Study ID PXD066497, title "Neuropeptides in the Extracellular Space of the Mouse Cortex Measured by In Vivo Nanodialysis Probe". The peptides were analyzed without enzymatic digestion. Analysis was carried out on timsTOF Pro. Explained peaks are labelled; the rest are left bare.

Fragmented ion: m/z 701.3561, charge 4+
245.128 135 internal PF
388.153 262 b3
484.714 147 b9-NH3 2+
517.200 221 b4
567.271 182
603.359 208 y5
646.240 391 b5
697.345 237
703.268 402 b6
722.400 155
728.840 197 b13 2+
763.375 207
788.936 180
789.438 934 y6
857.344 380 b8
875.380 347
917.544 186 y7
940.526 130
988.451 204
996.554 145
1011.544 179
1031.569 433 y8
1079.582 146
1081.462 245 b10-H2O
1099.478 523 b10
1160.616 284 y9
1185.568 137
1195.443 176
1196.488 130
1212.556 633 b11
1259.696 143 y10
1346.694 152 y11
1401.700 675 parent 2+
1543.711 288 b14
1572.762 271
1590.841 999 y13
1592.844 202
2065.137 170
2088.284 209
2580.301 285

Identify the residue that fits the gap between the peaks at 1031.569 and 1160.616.
The distance between the peaks is 129.047, which fits the residue mass of glutamate (E), 129.043.

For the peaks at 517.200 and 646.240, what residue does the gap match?
Peak-to-peak difference 129.040; matches glutamate (E), residue mass 129.043.

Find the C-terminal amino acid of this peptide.
Residue: methionine (M).

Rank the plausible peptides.
SHYEEGPGKNLPFSVENKWRLLAM
P(correct): 0.98
Alternative assignments: none close

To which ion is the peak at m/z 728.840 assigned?
That's b13 2+ at m/z 728.840, in other words the first 13 residues (SHYEEGPGKNLPF), charge 2+.

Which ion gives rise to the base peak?
m/z 1590.841, ion y13, the last 13 residues (PFSVENKWRLLAM), charge 1+.